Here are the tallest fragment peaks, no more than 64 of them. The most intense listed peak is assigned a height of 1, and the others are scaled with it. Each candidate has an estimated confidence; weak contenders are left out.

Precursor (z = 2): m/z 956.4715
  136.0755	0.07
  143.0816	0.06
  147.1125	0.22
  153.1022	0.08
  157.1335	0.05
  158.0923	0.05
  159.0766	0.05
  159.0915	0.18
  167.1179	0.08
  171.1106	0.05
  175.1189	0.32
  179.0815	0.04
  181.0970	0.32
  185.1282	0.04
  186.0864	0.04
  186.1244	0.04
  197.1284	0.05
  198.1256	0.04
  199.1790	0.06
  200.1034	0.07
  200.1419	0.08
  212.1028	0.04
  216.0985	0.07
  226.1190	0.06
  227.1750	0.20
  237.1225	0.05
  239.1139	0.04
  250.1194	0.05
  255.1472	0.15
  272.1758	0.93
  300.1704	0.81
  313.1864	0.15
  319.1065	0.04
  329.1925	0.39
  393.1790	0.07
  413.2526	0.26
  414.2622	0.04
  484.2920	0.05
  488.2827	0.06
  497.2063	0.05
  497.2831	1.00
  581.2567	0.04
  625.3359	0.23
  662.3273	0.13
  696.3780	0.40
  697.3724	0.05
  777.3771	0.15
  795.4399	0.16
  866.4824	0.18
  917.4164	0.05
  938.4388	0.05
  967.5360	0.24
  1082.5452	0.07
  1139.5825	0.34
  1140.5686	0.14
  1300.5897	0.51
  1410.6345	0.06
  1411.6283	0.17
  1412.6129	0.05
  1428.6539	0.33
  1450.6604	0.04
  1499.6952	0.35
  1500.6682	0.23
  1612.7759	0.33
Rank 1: no confident match
Measured neutral mass: 1910.928 Da

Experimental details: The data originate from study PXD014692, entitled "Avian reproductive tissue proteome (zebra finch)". Material from Taeniopygia guttata was analysed. Sample conditions: run type: fraction series; extract: RIPA buffer protein extract, SDS-PAGE in-gel tryptic digest. Cleaved with trypsin. Note that the data were acquired on Q Exactive with HCD fragmentation.